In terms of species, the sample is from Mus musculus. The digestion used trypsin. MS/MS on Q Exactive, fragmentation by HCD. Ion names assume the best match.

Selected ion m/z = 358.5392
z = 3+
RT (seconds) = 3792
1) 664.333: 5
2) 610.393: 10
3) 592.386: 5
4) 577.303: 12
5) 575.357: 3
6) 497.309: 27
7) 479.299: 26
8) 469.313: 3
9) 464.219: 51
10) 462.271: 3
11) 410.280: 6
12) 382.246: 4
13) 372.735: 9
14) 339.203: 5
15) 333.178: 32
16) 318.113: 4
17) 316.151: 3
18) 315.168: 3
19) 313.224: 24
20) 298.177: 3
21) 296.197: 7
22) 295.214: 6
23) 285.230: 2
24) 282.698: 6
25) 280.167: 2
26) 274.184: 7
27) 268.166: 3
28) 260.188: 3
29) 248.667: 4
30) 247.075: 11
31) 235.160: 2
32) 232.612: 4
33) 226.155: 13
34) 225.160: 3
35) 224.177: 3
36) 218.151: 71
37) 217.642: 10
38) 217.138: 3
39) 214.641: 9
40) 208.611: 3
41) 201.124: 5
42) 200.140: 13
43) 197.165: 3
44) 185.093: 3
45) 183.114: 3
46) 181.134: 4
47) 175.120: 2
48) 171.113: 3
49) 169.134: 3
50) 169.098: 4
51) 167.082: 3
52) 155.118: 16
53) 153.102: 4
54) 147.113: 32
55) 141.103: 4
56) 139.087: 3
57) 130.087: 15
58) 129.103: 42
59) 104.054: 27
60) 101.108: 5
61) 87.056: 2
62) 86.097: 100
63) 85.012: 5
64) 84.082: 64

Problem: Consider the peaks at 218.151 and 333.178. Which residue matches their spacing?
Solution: With a residue mass of 115.027, aspartate (D) matches the gap of 115.027.

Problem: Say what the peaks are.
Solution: 86.097 -> L/I immonium, 218.151 -> y2, 84.082 -> K-NH3 immonium, 464.219 -> y4, 129.103 -> y1-H2O, 147.113 -> y1, 333.178 -> y3, 497.309 -> b5, 104.054 -> M immonium, 479.299 -> b5-H2O, 313.224 -> b3, 130.087 -> y1-NH3, 200.140 -> y2-H2O, 577.303 -> y5, 247.075 -> internal MD, 610.393 -> b6, 296.197 -> b3-NH3, 295.214 -> b3-H2O, 410.280 -> b4, 101.108 -> a1, 201.124 -> y2-NH3, 664.333 -> y6, 592.386 -> b6-H2O, 318.113 -> internal MDA, 232.612 -> y4++, 141.103 -> internal AP-CO, 169.098 -> internal AP, 185.093 -> internal PS, 469.313 -> a5, 224.177 -> b2-H2O, 298.177 -> internal PSL, 225.160 -> b2-NH3, 315.168 -> y3-H2O, 167.082 -> internal PS-H2O, 316.151 -> y3-NH3, 280.167 -> internal PSL-H2O, 285.230 -> a3

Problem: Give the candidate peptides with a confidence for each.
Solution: KLAPSLMDAK [99%]

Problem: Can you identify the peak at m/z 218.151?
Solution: The peak at m/z 218.151 is the ion y2, which here means the last 2 residues (AK), charge 1+.